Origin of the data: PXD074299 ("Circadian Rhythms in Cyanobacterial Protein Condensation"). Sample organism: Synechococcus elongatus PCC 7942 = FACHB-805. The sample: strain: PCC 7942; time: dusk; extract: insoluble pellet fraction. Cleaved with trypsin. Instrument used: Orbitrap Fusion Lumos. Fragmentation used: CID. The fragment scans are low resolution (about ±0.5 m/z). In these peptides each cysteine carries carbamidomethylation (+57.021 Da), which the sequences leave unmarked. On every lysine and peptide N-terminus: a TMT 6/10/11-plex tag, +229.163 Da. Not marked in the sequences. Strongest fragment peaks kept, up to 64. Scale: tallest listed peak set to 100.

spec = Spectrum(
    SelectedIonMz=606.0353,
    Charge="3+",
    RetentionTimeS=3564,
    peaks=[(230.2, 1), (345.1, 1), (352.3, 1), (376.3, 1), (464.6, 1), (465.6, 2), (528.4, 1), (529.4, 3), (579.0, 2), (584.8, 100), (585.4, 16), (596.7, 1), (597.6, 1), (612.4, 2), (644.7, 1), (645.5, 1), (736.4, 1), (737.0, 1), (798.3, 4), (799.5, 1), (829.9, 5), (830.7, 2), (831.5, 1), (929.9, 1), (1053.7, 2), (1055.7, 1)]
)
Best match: DALPNM(ox)PVKK
Confidence in the match: 90%
Calculated mass: 1815.0897 Da; Bond coverage: 2 of 9; Source protein: Large ribosomal subunit protein uL14 (rplN, Q31L17); Location: 44-53; Taxon: Synechococcus elongatus; Precursor neutral mass: 1815.084 Da; Stretches of unproven order: D1-L3, P4-M6, P7-K10
Annotated peaks: [(465.6, "y4++"), (529.4, "b3")]